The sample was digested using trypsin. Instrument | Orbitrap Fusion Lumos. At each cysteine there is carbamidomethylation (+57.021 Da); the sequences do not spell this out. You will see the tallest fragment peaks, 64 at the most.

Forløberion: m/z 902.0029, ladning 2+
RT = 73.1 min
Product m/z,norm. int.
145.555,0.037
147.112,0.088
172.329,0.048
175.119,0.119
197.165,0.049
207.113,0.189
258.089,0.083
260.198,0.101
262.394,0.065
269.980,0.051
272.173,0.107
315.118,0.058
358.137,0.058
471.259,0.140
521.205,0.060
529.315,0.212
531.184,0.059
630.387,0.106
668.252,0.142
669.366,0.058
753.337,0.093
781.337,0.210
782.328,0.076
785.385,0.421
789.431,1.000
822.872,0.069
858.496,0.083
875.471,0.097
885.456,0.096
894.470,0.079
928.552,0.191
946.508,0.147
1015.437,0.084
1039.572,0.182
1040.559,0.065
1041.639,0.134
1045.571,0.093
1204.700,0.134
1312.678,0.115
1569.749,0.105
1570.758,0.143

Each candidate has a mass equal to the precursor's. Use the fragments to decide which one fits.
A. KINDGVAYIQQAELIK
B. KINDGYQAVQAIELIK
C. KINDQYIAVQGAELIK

Option C: KINDQYIAVQGAELIK. Matches among the b and y ions: 3 for A, 3 for B and 10 for C.

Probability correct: 99%
Fragment assignments: 147.112 y_1 +K; 260.198 y_2 +I; 630.387 y_6; 928.552 y_9 +AVQ; 1041.639 y_10 +I; 1204.700 y_11 +Y; 471.259 b_4; 875.471 b_7 +QYI; 946.508 b_8 +A; 1045.571 b_9 +V; 358.137 int(NDQ); 521.205 int(NDQY)
Probable co-eluting peptide: SFPCGSEHLPYPLGSR/2 at m/z 902.43, with 175.119 y_1; 529.315 y_5; 789.431 y_7; 1015.437 b_9; 1039.572 y_9; 1312.678 y_12; 1569.749 y_14